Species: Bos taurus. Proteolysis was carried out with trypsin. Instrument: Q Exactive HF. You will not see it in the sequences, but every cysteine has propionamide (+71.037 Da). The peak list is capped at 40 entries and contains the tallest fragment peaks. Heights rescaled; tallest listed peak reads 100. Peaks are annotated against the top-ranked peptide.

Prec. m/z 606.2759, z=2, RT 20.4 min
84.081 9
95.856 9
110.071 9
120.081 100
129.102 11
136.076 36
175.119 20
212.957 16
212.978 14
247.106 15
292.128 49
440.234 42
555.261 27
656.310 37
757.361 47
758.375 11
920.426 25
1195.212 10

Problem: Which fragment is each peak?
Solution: 175.119 = y1+ +R, 440.234 = y4+ +GHA, 555.261 = y5+ +N[Deamidated], 656.310 = y6+ +T, 757.361 = y7+ +T, 920.426 = y8+ +Y, 292.128 = b3+ +SGF, 110.071 = imm H, 120.081 = imm F, 136.076 = imm Y

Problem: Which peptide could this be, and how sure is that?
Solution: SGFYTTN[Deamidated]GHAR, near certain

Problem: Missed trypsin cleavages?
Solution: No site was missed.

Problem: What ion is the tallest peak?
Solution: That peak, m/z 120.081, is imm F: the immonium ion of phenylalanine.

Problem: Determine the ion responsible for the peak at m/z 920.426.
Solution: It is y8+ at m/z 920.426: the last 8 residues (YTTNGHAR), charge 1+.